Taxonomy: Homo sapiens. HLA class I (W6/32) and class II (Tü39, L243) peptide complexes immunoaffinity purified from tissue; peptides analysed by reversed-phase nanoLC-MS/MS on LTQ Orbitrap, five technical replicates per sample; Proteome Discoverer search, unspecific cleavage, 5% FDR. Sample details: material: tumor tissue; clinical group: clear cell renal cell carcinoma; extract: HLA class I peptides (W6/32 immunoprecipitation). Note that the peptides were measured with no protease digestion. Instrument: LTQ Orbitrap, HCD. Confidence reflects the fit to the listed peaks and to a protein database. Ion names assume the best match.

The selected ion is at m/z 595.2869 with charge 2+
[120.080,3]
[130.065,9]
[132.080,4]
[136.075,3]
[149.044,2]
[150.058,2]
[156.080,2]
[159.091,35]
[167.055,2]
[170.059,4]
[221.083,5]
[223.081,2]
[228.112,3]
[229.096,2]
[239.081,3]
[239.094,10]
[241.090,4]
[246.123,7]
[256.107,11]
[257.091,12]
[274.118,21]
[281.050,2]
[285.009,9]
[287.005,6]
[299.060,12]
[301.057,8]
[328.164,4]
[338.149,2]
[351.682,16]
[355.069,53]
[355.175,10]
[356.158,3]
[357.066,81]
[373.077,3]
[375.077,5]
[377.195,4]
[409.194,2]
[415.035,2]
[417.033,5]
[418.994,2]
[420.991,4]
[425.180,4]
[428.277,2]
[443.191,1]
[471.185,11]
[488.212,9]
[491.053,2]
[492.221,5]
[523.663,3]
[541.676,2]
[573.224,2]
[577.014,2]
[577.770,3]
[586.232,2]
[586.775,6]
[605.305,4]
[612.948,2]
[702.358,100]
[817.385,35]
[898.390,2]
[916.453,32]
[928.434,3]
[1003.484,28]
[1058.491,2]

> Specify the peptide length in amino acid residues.
The peptide is 10 residues long.

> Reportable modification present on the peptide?
The answer is no.

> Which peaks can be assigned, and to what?
150.06 -> y1, 377.20 -> y3, 492.22 -> y4, 605.31 -> y5, 702.36 -> y6, 351.68 -> y6++, 817.39 -> y7, 409.19 -> y7++, 916.45 -> y8, 1003.48 -> y9, 274.12 -> b2, 488.21 -> b4, 256.11 -> b2-H2O, 355.18 -> b3-H2O, 246.12 -> a2, 586.78 -> precursor-NH3++, 159.09 -> Imm-W

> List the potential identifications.
WSVDPLDRAM
ID confidence: secure

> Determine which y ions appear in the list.
y1, y3, y4, y5, y6, y7, y8 and y9.